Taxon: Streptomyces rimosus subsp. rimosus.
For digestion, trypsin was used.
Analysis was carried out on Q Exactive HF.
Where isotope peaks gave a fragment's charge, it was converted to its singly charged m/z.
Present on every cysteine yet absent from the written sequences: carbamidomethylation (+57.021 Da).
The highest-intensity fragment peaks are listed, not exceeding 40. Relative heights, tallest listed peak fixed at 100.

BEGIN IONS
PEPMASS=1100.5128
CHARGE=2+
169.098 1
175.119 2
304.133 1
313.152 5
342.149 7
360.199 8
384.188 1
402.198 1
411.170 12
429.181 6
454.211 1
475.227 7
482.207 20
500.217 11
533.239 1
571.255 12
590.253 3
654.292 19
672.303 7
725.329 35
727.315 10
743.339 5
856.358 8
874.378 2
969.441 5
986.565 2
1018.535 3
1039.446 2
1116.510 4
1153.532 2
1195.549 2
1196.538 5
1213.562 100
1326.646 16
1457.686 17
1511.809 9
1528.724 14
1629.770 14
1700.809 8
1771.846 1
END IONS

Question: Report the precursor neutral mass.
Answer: 2199.011 Da, found by subtracting 1.00728 from the m/z and multiplying the difference by 2.

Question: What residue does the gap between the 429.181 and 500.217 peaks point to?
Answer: With a residue mass of 71.037, alanine (A) matches the gap of 71.036.

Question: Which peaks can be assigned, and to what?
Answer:
1213.562,y10
725.329,b8-H2O
482.207,b5-H2O
654.292,b7-H2O
1457.686,y12
1326.646,y11
1629.770,y14
1528.724,y13
571.255,b6
411.170,b4-H2O
500.217,b5
727.315,y6
856.358,y7
1700.809,y15
360.199,y3
342.149,b3
475.227,y4
672.303,b7
429.181,b4
743.339,b8
969.441,y8
1196.538,y10-NH3
1116.510,y9
590.253,y5
874.378,b9
1195.549,y10-H2O
175.119,y1
304.133,TAM internal
1771.846,y16

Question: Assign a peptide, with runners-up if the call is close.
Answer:
1. [Gln->pyro-Glu]-QMVSAATAMIPFLEHDDANR (almost certain, 99%)

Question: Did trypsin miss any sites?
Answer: None were missed.

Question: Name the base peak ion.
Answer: m/z 1213.562 corresponds to y10, i.e. the last 10 residues (PFLEHDDANR), charge 1+.

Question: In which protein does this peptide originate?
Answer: DNA-directed RNA polymerase subunit beta (rpoB, A0ABY3Z409), residues 571 to 590.

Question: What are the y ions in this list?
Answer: y1, y3, y4, y5, y6, y7, y8, y9, y10, y11, y12, y13, y14, y15 and y16.